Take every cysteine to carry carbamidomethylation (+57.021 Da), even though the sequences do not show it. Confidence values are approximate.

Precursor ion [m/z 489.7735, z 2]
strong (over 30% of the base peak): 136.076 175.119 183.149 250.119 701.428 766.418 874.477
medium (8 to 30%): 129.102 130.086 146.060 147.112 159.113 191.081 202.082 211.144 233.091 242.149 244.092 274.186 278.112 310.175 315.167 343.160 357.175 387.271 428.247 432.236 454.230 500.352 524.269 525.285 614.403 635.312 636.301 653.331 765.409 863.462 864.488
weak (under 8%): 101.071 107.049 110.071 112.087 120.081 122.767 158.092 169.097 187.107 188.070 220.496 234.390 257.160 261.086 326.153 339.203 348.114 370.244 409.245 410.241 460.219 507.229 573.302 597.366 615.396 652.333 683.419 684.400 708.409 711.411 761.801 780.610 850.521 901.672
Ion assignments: y1 at 175.12, y2 at 274.19, y3 at 387.27, y4 at 500.35, y5 at 614.40, y6 at 701.43, y7 at 864.49, b2 at 278.11, y1-17 at 158.09, y2-17 at 257.16, y3-17 at 370.24, y5-17 at 597.37, y6-18 at 683.42, y6-17 at 684.40, b2-17 at 261.09, b3-17 at 348.11, a2 at 250.12, internal SN at 202.08, internal SNL at 315.17, internal SNLL at 428.25, R-17 immonium at 112.09, Y immonium at 136.08
Top candidate: NYSNLLVR
Match confidence: confident
Modified residues: none; Intensity explained: 46%; Bonds covered: 7 of 7; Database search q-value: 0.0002; Neutral mass: 977.532 Da; Order taken from the database: none

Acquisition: Biological source: Neurospora crassa. The study asks how Neurospora crassa changes protein phosphorylation in the first minutes after sensing plant cell wall-related sugars. Sucrose-grown wild-type mycelium was starved briefly, then shifted for 2 min to D-galacturonic acid plus L-rhamnose, D-glucose, D-xylose, cellobiose or glucomannodextrins, or kept for 1 h without carbon, with 4 biological replicates. Global proteome and IMAC-enriched phosphoproteome were measured label-free. Experimental condition: strain: FGSC 2489; genotype: wild type; medium: Vogel's salts, pre-grown on 2% sucrose; treatment: glucomannodextrins; dose: 2 mM; time: 2 minute. enzyme=trypsin. MS/MS acquired on Q Exactive.